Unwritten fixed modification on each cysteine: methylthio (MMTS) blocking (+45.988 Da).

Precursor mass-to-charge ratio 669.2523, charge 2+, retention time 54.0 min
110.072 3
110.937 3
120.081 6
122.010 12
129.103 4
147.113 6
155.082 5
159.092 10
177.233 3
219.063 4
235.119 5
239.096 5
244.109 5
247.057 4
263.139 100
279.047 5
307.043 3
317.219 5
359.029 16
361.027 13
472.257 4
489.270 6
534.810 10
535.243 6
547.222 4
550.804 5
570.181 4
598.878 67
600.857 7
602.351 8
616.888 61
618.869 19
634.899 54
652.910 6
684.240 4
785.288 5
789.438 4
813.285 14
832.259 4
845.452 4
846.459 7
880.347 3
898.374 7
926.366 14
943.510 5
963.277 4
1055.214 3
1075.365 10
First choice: GWGPHCEICPF
Match confidence: secure
Not ruled out: nothing close
Modifications: only the fixed ones | Formula: C59H80N14O14S4 | Monoisotopic mass: 1336.4861 Da | Mass error: +2.9 ppm | Matched intensity: 32% | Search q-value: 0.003 | Protein's organism: Mus musculus | Specificity: one end was not made by the enzyme | Order not fixed by the main ion series: G1-W2, G3-H5, P10-F11
Fragment assignments: 263.139 is y2, 244.109 is b2, 535.243 is b5, 684.240 is b6, 813.285 is b7, 926.366 is b8, 1075.365 is b9, 785.288 is a7, 898.374 is a8, 110.072 is imm. H, 120.081 is imm. F, 159.092 is imm. W

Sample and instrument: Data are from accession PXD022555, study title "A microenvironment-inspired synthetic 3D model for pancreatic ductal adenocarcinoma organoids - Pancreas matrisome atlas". Sample origin: Mus musculus. Conditions of this sample: strain: C57BL/6; material: pancreas; health: normal; extract: extracellular matrix proteins. Digest: trypsin. Analysis was carried out on Q Exactive HF-X.